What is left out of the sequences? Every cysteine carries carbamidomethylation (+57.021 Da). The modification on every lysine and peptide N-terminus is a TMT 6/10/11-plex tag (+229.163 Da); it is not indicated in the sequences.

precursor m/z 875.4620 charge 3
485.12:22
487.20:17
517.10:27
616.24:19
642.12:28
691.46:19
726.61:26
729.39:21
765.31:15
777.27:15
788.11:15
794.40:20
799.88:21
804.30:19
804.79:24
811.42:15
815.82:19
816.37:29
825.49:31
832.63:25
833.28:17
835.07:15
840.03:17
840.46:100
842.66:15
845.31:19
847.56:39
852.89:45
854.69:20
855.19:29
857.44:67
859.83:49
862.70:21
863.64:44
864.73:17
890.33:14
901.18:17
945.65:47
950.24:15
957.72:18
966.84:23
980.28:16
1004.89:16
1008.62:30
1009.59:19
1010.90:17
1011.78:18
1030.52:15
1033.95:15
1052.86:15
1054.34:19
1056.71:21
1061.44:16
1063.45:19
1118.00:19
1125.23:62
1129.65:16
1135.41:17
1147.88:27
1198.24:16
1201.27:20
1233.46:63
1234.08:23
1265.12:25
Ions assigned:
| m/z | ion |
|---|---|
| 794.40 | y4 |
| 1008.62 | y6 +VD |
| 840.46 | y12++ |
| 616.24 | b4 |
| 729.39 | b5 +I |
| 816.37 | b6 +S |
| 945.65 | b7 +E |
| 1125.23 | b18++ |
| 1009.59 | y6 iso1 |
Candidates, best first:
1) DGTLISEPPSDFQVDRFDK	0.99
Mods: only the fixed ones; Formula: C111[13C]8H184N26[15N]2O38; Precursor error: +4.0 ppm; Matched intensity: 22%; Cleavages seen: 7 of 18; Protein's organism: Escherichia coli; Order not fixed by the main ion series: D1-L4, P8-Q13, V14-D15, R16-D18

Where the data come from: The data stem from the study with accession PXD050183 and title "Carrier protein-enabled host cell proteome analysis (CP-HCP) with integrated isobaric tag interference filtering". organism=Escherichia coli. The digest was prepared with trypsin. The peptide ions were fragmented by CID; the mass spectrometer was Orbitrap Fusion. The fragment scans are low resolution (about ±0.5 m/z).